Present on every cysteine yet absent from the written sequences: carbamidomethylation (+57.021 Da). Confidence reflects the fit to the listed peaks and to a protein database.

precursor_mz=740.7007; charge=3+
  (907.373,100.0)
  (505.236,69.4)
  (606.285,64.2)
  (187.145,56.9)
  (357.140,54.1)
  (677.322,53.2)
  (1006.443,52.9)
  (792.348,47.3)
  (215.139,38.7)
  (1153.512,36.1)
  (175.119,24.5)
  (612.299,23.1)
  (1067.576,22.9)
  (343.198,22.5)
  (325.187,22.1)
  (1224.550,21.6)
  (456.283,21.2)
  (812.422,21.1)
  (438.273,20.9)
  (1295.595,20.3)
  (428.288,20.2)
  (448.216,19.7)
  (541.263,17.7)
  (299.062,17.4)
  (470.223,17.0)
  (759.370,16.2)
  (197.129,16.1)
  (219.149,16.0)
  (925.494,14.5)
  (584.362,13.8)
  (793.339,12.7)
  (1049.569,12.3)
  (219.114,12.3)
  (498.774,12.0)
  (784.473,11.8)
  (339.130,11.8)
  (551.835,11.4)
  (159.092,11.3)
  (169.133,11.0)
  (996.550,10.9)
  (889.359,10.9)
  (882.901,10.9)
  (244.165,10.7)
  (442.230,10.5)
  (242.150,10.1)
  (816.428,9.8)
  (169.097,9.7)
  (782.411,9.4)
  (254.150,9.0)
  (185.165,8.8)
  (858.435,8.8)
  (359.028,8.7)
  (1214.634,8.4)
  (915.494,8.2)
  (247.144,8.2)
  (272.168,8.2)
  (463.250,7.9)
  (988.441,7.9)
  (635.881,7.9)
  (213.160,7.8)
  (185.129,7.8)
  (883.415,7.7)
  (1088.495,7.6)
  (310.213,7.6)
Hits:
#1 TLAGLPGSDIAAFVDDATGGSRE, probability 0.99
Chemical formula: C94H150N26O36; Precursor error: +4.3 ppm; Matched intensity: 74%; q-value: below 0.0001; Protein: CinA-like protein (FRAAL5732, Q0RDV2); Protein positions: 415-437; Observed mass: 2219.080 Da
Annotation:
185.129  int. LA
187.145  a2+
197.129  b2-H2O+
215.139  b2+
219.114  int. AF
219.149  int. FV-CO
242.150  int. LAG
247.144  int. FV
325.187  b4-H2O+
343.198  b4+
357.140  int. PGSD
428.288  a5+
438.273  b5-H2O+
448.216  y4+
456.283  b5+
470.223  int. PGSDI
505.236  y5+
541.263  int. PGSDIA
606.285  y6+
677.322  y7+
792.348  y8+
812.422  b9+
882.901  y18++
889.359  y9-H2O+
907.373  y9+
925.494  b10+
988.441  y10-H2O+
1006.443  y10+
1049.569  b12-H2O+
1067.576  b12+
1153.512  y11+
1214.634  b13+
1224.550  y12+
1295.595  y13+

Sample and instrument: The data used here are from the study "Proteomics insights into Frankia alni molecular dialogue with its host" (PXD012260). Organism of origin: Frankia alni ACN14a. Conditions of this sample: strain: ACN14a. Digestion protease: trypsin. Data acquired on Q Exactive.